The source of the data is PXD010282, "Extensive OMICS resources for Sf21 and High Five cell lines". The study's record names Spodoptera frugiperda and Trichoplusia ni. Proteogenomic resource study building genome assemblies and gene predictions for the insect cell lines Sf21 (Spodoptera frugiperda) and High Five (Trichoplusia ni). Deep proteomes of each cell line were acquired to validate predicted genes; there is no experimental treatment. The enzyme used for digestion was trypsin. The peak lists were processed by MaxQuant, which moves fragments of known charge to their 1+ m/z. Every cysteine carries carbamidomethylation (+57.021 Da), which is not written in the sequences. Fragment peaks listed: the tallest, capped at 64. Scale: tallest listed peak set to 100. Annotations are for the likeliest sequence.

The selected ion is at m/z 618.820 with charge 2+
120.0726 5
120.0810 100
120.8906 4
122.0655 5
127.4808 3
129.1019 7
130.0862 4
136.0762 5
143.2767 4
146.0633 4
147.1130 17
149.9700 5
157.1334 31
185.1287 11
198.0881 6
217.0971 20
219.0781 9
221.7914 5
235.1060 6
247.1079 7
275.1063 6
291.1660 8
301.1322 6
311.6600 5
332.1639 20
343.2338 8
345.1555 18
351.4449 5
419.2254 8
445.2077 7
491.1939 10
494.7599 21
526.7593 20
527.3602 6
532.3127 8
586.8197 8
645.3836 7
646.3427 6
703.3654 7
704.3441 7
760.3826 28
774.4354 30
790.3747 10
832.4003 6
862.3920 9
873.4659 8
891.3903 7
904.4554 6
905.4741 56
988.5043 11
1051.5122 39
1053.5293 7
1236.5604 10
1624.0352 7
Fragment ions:
mz,ion
129.1019,y_1-H2O+
130.0862,y_1-NH3+
147.1130,y_1+
157.1334,a_2+
185.1287,b_2+
291.1660,y_3+
332.1639,b_3+
419.2254,y_4+
494.7599,y_9-CH4SO++
526.7593,y_9++
532.3127,y_5+
586.8197,precursor-CH4SO++
774.4354,y_7+
905.4741,y_8+
What it could be: {"AIM(ox)MELLQSGK": 0.99}
Matched intensity: 37%; Bonds covered: 7 of 10; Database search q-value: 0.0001; Source protein: Nuclear export mediator factor NEMF (LOC113504953, A0A7E5WRL0); Residues: 851-861; Protein's organism: Trichoplusia ni; Order not fixed by the main ion series: A1-I2, E5-L6, S9-G10